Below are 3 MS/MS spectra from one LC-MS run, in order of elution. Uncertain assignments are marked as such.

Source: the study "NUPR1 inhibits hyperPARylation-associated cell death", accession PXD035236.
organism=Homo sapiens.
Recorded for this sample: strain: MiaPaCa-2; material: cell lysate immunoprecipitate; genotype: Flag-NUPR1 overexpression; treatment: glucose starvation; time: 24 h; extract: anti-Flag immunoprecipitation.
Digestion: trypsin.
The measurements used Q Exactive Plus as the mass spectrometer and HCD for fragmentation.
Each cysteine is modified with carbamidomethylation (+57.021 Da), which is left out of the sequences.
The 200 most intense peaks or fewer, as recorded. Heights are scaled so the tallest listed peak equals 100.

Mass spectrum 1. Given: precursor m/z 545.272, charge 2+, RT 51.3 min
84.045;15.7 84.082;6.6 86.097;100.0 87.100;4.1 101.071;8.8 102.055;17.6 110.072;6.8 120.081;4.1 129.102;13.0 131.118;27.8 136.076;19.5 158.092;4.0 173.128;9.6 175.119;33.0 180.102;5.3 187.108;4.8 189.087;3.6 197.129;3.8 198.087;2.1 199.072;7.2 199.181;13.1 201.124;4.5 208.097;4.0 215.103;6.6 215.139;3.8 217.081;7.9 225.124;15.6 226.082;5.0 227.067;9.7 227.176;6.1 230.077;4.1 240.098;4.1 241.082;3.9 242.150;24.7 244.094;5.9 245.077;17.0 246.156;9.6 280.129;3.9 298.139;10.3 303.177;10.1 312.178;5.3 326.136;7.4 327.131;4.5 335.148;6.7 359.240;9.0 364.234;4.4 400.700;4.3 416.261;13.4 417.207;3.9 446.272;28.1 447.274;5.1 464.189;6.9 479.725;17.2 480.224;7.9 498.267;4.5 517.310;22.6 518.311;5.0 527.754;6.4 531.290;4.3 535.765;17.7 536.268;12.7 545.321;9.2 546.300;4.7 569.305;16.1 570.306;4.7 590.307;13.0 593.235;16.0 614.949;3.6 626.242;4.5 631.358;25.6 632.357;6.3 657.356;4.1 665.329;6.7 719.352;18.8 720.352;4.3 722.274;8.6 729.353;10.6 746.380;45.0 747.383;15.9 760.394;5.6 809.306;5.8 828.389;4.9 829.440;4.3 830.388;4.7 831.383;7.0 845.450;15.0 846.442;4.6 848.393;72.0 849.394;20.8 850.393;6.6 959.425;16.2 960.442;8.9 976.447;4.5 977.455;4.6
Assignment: not identified
A peptide near this m/z would explain some peaks: QDVDNASLAR [z=2] - y1 175.12, b2 244.09, y2 246.16, y3 359.24, y4 446.27, y5 517.31, y7 746.38, y8 845.45

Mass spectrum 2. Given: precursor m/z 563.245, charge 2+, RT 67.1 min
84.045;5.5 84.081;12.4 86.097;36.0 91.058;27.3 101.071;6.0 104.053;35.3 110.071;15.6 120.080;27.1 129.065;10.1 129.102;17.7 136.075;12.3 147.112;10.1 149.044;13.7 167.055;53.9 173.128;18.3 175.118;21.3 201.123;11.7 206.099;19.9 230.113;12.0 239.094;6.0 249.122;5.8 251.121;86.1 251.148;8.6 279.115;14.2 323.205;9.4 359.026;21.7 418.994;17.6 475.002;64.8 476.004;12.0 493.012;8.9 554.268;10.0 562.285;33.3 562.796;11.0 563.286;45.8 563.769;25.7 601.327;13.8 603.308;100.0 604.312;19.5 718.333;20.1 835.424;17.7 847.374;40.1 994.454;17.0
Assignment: MFEDPETTR
Probability correct: 85%
PTMs: none; Calculated monoisotopic mass: 1124.4808 Da; Residues the ladder does not order: P5-T8
Assignments:
immonium E-H2O	84.05
immonium M	104.05
immonium F	120.08
y1	175.12
a2	251.12
b2	279.12
y5	603.31
y5 isotope	604.31
y6	718.33
y7	847.37
y8	994.45

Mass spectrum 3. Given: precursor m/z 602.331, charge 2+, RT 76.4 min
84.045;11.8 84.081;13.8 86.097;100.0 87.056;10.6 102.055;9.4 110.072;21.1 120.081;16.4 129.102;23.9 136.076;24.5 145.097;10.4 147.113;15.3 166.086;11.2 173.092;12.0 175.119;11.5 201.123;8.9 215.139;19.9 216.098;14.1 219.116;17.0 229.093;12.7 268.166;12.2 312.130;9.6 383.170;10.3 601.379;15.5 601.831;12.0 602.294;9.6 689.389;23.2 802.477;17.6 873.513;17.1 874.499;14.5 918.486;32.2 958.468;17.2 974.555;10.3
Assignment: not identified